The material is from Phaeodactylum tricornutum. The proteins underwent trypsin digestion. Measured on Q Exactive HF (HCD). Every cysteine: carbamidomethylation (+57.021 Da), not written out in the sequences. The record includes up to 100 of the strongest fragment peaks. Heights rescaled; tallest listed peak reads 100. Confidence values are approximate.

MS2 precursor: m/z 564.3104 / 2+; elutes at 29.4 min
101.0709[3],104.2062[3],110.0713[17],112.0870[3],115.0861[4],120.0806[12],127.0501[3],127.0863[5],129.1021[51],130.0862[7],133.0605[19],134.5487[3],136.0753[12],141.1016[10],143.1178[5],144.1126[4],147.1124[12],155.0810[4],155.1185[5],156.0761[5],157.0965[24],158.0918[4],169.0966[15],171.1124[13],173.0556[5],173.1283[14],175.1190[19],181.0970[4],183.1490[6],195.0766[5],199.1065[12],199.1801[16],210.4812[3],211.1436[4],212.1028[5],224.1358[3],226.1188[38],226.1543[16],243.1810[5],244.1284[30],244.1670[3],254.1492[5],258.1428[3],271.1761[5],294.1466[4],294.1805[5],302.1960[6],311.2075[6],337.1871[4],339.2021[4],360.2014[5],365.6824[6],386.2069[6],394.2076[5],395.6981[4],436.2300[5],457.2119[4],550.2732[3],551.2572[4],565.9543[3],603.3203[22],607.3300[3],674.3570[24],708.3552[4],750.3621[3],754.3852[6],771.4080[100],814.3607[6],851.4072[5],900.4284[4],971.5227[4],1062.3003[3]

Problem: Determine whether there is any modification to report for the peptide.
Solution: Negative.

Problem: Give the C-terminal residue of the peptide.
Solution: That is arginine (R).

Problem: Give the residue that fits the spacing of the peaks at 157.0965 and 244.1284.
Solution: Gap: 87.0319 | Match: serine (S) | Residue mass: 87.0320

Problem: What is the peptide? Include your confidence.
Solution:
1) GVSLPAGSVGAGR - 0.99

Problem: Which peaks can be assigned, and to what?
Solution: 175.1190: y1 | 360.2014: y4 | 603.3203: y7 | 674.3570: y8 | 771.4080: y9 | 386.2069: y9++ | 971.5227: y11 | 157.0965: b2 | 244.1284: b3 | 158.0918: y1-NH3 | 754.3852: y9-NH3 | 226.1188: b3-H2O | 339.2021: b4-H2O | 129.1021: a2 | 141.1016: int PA-CO | 169.0966: int PA | 183.1490: int LP-CO | 211.1436: int LP | 112.0870: Imm-R-NH3

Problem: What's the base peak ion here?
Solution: m/z 771.4080 is due to y9, that is, the last 9 residues (PAGSVGAGR), charge 1+.

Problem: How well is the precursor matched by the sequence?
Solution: The error is -2.9 ppm, given a calculated m/z of 564.3120.

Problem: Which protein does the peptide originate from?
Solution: Acyl-CoA dehydrogenase/oxidase N-terminal domain-containing protein (PTTT1_LOCUS48436, A0A8J9SFM7), residues 318 to 330.

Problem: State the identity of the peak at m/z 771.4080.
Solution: You are looking at y9 at m/z 771.4080, which corresponds to the last 9 residues (PAGSVGAGR), charge 1+.